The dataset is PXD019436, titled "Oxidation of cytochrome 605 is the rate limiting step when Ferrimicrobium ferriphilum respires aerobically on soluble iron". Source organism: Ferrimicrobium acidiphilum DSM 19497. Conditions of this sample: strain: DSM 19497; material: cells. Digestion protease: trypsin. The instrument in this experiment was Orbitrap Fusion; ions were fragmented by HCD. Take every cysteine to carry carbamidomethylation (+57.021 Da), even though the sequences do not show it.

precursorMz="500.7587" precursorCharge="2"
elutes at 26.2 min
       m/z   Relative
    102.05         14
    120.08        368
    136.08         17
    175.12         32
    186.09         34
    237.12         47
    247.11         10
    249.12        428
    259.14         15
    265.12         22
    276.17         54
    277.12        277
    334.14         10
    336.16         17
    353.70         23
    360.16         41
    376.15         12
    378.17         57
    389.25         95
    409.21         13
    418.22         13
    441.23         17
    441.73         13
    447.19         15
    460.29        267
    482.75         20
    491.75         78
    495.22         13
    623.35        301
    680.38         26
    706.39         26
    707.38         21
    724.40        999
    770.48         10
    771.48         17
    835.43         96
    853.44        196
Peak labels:
y1 +R: 175.12
y2 +T: 276.17
y3 +I: 389.25
y4 +A: 460.29
y5 +Y: 623.35
y6 +T: 724.40
y7 +E: 853.44
b2 +FE: 277.12
b3 +T: 378.17
y2-NH3: 259.14
y6-H2O: 706.39
y6-H2O(2+): 353.70
y7-H2O: 835.43
y7-H2O(2+): 418.22
b3-H2O: 360.16
a2: 249.12
parent-H2O(2+): 491.75
int TY-CO: 237.12
int TY-H2O: 247.11
int TY: 265.12
int TYA: 336.16
imm E: 102.05
imm F: 120.08
imm Y: 136.08
Best hit: FETYAITR
Conf.: almost certain
Molecular formula: C46H69N11O14
Error: +0.3 ppm
Matched intensity: 94%
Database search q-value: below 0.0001
Source protein: RNA polymerase sigma-D factor (sigD, A0A0D8FVY2)
Position in protein: 77-84
Taxon: Ferrimicrobium acidiphilum
Residues whose order the peaks leave open: none